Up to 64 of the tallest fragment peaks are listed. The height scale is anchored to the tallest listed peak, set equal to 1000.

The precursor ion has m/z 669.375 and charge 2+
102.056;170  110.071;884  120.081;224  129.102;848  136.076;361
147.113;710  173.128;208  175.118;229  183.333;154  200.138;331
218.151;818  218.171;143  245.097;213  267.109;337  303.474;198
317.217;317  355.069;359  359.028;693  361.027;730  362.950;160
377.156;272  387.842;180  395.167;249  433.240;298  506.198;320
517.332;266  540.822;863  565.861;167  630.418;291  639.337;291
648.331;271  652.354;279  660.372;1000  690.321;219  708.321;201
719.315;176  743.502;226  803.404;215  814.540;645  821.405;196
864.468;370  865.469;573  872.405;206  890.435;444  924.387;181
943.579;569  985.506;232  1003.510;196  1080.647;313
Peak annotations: precursor-H2O++ (660.372); imm(H) (110.071); y10++ (540.822); y1-H2O+ (129.102); y2+ (218.151); y1+ (147.113); y8+ (814.540); y9+ (943.579); b8-H2O+ (890.435); internal-HE (267.109); y2-H2O+ (200.138); b4-H2O+ (506.198); y3+ (317.217); y10+ (1080.647); y6+ (630.418); b3-H2O+ (377.156); y5+ (517.332); b3+ (395.167); y7+ (743.502); b6-H2O+ (690.321); b7-H2O+ (803.404); b6+ (708.321); b7+ (821.405); b9-H2O+ (1003.510); a1+ (102.056)
Top hit: EQHEALISIVAK
Confidence in the match: 0.99
Formula: C59H100N16O19
Explained intensity: 61%
Bonds covered: 9 of 11
Organism: Bacillus atrophaeus

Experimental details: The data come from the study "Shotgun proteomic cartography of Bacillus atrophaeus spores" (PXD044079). Source species: Bacillus atrophaeus ATCC 9372. For digestion, trypsin was used. Note that the instrument was Q Exactive HF.